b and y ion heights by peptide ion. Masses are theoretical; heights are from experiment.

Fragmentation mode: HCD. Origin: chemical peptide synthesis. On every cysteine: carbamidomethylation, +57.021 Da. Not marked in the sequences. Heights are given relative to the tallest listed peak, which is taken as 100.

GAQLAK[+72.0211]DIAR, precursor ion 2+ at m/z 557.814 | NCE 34
<pre>
mass: 129.066 ab: 19 id: b2
mass: 175.119 ab: 47 id: y1
mass: 246.156 ab: 9 id: y2
mass: 257.124 ab: 35 id: b3
mass: 337.695 ab: 2 id: y5++
mass: 359.240 ab: 20 id: y3
mass: 370.208 ab: 5 id: b4
mass: 373.214 ab: 4 id: y6++
mass: 429.756 ab: 1 id: y7++
mass: 441.246 ab: 2 id: b5
mass: 474.267 ab: 24 id: y4
mass: 641.362 ab: 1 id: b6
mass: 674.383 ab: 42 id: y5
mass: 745.420 ab: 100 id: y6
mass: 858.504 ab: 70 id: y7
mass: 869.473 ab: 1 id: b8
mass: 986.563 ab: 7 id: y8
</pre>

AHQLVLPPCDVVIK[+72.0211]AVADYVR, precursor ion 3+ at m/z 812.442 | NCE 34
<pre>
mass: 175.119 ab: 26 id: y1
mass: 209.103 ab: 14 id: b2
mass: 274.187 ab: 7 id: y2
mass: 312.161 ab: 1 id: y5++
mass: 337.162 ab: 21 id: b3
mass: 380.229 ab: 7 id: b7++
mass: 437.251 ab: 37 id: y3
mass: 450.246 ab: 26 id: b4
mass: 497.272 ab: 3 id: y8++
mass: 549.314 ab: 56 id: b5
mass: 552.278 ab: 25 id: y4
mass: 553.814 ab: 4 id: y9++
mass: 623.315 ab: 38 id: y5
mass: 662.398 ab: 100 id: b6
mass: 722.383 ab: 52 id: y6
mass: 759.451 ab: 7 id: b7
mass: 793.420 ab: 92 id: y7
mass: 993.536 ab: 67 id: y8
mass: 1106.620 ab: 71 id: y9
mass: 1205.689 ab: 30 id: y10
mass: 1304.757 ab: 4 id: y11
mass: 1419.784 ab: 5 id: y12
</pre>

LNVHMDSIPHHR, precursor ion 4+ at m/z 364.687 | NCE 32
<pre>
mass: 156.593 ab: 3 id: y2++
mass: 175.119 ab: 74 id: y1
mass: 225.122 ab: 11 id: y3++
mass: 228.134 ab: 32 id: b2
mass: 232.634 ab: 1 id: b4++
mass: 273.648 ab: 90 id: y4++
mass: 312.178 ab: 58 id: y2
mass: 330.190 ab: 1 id: y5++
mass: 331.496 ab: 2 id: y8+++
mass: 373.706 ab: 14 id: y6++
mass: 377.182 ab: 40 id: y9+++
mass: 410.205 ab: 17 id: y10+++
mass: 431.220 ab: 11 id: y7++
mass: 448.219 ab: 28 id: y11+++
mass: 449.237 ab: 25 id: y3
mass: 496.740 ab: 23 id: y8++
mass: 546.290 ab: 100 id: y4
mass: 565.270 ab: 24 id: y9++
mass: 614.804 ab: 1 id: y10++
mass: 746.406 ab: 9 id: y6
mass: 797.361 ab: 6 id: b7
mass: 861.433 ab: 10 id: y7
mass: 910.445 ab: 1 id: b8
mass: 992.473 ab: 9 id: y8
</pre>

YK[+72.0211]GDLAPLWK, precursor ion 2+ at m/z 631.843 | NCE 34
<pre>
mass: 147.113 ab: 23 id: y1
mass: 333.192 ab: 51 id: y2
mass: 364.187 ab: 26 id: b2
mass: 421.208 ab: 7 id: b3
mass: 446.276 ab: 3 id: y3
mass: 536.235 ab: 7 id: b4
mass: 543.329 ab: 100 id: y4
mass: 550.311 ab: 7 id: y9++
mass: 614.366 ab: 15 id: y5
mass: 720.356 ab: 5 id: b6
mass: 727.450 ab: 17 id: y6
mass: 842.477 ab: 9 id: y7
mass: 899.499 ab: 92 id: y8
mass: 930.493 ab: 2 id: b8
mass: 1099.615 ab: 14 id: y9
</pre>